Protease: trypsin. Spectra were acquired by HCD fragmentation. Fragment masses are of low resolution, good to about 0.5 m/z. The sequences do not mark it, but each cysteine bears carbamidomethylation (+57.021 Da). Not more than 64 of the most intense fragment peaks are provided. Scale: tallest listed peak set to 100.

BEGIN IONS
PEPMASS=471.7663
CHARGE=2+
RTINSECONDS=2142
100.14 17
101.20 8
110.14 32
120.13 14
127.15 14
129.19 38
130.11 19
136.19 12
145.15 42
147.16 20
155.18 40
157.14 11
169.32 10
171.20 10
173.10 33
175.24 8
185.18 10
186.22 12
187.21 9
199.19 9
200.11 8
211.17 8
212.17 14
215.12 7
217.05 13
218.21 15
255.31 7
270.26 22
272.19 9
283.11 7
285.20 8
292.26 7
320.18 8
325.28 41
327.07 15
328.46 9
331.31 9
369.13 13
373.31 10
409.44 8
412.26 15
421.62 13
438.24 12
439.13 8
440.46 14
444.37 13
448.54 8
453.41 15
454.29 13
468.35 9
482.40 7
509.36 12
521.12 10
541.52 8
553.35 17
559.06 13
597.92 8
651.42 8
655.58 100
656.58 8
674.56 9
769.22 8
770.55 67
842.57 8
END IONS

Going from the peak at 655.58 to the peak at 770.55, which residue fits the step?
It works out to 114.97, which fits aspartate (D) (residue mass 115.03).

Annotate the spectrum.
y1+ +K: 147.16
y2+ +A: 218.21
y3+ +L: 331.31
y4+ +L: 444.37
y6+ +PN: 655.58
y6++: 328.46
y7+ +D: 770.55
b2+ +AT: 173.10
y1-H2O+: 129.19
y5-NH3+: 541.52
b2-H2O+: 155.18
a2+: 145.15
y6+ 13C: 656.58

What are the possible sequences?
ATDPNLLAK
Chance of being right: 99%
Lower-ranked matches: nothing close

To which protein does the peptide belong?
Aminopeptidase (DR_2188, Q9RSD6), residues 110 to 118.